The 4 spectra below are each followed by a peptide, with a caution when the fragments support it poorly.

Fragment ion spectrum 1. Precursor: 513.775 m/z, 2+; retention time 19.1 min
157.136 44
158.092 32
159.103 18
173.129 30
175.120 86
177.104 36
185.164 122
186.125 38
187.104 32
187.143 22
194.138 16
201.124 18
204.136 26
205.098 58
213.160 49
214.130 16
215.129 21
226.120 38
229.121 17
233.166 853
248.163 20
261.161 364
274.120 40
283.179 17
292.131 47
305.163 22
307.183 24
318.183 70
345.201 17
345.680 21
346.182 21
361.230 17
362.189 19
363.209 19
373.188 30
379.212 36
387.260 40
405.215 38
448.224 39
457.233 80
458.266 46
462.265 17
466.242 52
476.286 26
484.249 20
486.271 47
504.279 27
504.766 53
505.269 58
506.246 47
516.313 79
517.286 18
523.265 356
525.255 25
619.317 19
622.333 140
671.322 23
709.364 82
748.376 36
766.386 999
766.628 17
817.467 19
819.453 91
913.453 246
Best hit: IFGSVGSGFR
Confidence: secure, 99%
Neutral mass: 1025.535 Da
Interpreted peaks: 766.386 -> y8+; 233.166 -> a2+; 261.161 -> b2+; 523.265 -> y5+; 913.453 -> y9+; 622.333 -> y6+; 175.120 -> y1+; 709.364 -> y7+; 457.233 -> y9++; 318.183 -> b3+; 505.269 -> parent-H2O++ M+1; 205.098 -> int. FG; 504.766 -> parent-H2O++; 466.242 -> y4+; 486.271 -> b5-H2O+; 292.131 -> int. FGS; 274.120 -> int. FGS-H2O; 405.215 -> b4+; 379.212 -> y3+; 177.104 -> int. FG-CO; 748.376 -> y8-H2O+; 158.092 -> y1-NH3+; 504.279 -> b5+; 476.286 -> a5+; 305.163 -> y2-NH3+; 346.182 -> y7-H2O++

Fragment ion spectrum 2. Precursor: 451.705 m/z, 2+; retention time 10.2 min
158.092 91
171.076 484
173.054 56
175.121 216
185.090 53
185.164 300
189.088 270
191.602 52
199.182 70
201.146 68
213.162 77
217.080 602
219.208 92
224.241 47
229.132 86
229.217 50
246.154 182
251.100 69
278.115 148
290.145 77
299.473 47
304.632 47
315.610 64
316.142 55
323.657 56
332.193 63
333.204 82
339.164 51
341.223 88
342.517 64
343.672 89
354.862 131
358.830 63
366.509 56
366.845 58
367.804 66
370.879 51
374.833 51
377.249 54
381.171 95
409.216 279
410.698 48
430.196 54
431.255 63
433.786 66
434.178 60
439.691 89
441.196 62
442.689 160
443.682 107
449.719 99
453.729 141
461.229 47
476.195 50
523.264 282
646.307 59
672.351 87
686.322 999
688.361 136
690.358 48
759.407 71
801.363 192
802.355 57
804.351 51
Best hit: TDYNYAR
Confidence: secure, 99%
Neutral mass: 901.395 Da
Interpreted peaks: 686.322 -> y5+; 217.080 -> b2+; 523.264 -> y4+; 409.216 -> y3+; 189.088 -> a2+; 175.121 -> y1+; 801.363 -> y6+; 246.154 -> y2+; 278.115 -> int. YN; 158.092 -> y1-NH3+; 343.672 -> y5++; 229.132 -> y2-NH3+

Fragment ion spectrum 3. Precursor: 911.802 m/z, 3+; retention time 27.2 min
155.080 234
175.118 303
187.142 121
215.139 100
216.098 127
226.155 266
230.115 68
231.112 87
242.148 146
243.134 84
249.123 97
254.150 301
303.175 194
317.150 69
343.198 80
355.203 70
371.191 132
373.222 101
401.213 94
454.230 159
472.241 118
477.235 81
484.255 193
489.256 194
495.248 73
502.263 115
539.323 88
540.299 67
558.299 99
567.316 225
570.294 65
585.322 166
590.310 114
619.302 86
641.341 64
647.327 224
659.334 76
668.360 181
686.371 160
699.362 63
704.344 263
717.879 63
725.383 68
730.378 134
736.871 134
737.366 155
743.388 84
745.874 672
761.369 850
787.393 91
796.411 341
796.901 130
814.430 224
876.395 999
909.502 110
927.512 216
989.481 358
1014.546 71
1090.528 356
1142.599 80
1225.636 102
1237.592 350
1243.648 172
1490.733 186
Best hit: AGIETLTGALSQTPGVFTLDGGGTWQR
Confidence: secure, 99%
Neutral mass: 2732.384 Da
Interpreted peaks: 876.395 -> y8+; 761.369 -> y7+; 745.874 -> y14++; 989.481 -> y9+; 1090.528 -> y10+; 1237.592 -> y11+; 175.118 -> y1+; 254.150 -> int. PGV; 704.344 -> y6+; 155.080 -> int. PG; 567.316 -> b6-H2O+; 814.430 -> b9+; 647.327 -> y5+; 927.512 -> b10+; 303.175 -> y2+; 489.256 -> y3+; 1490.733 -> y14+; 668.360 -> b7-H2O+; 1243.648 -> b13+; 585.322 -> b6+; 686.371 -> b7+; 454.230 -> b5-H2O+; 737.366 -> y14-NH3++; 242.148 -> b3+; 736.871 -> y14-H2O++; 371.191 -> b4+; 216.098 -> int. SQ; 187.142 -> int. TL-CO; 472.241 -> b5+; 502.263 -> int. PGVFT; 590.310 -> y4+; 909.502 -> b10-H2O+; 1225.636 -> b13-H2O+; 215.139 -> int. TL; 249.123 -> int. FT; 787.393 -> y15-H2O++; 231.112 -> int. FT-H2O; 619.302 -> y11++; 243.134 -> int. IE; 743.388 -> b8+; 477.235 -> int. FTLD; 1142.599 -> b12+; 343.198 -> a4+; 495.248 -> y9++; 1014.546 -> b11+; 230.115 -> int. QT; 725.383 -> b8-H2O+

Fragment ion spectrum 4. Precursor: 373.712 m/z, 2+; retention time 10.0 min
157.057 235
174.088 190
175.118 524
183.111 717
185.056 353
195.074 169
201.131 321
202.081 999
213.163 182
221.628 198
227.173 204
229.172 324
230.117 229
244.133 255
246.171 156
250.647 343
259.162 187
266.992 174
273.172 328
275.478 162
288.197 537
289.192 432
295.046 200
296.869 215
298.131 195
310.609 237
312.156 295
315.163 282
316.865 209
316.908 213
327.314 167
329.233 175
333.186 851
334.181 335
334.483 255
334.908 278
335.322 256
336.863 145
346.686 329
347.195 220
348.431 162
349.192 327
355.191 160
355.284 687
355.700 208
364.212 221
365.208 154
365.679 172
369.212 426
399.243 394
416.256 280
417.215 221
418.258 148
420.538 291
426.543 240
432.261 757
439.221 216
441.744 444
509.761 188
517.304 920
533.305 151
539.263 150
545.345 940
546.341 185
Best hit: SNLVTGR
Confidence: favoured, 80%
Neutral mass: 745.409 Da
Interpreted peaks: 202.081 -> b2+; 545.345 -> y5+; 333.186 -> y3+; 432.261 -> y4+; 175.118 -> y1+; 185.056 -> b2-NH3+; 273.172 -> y5++; 315.163 -> b3+; 174.088 -> a2+

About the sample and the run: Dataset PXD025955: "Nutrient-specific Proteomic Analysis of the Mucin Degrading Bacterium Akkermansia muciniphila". Species of origin: Akkermansia muciniphila ATCC BAA-835. Conditions of this sample: strain: ATCC BAA-835; material: whole cells. The protease here was trypsin.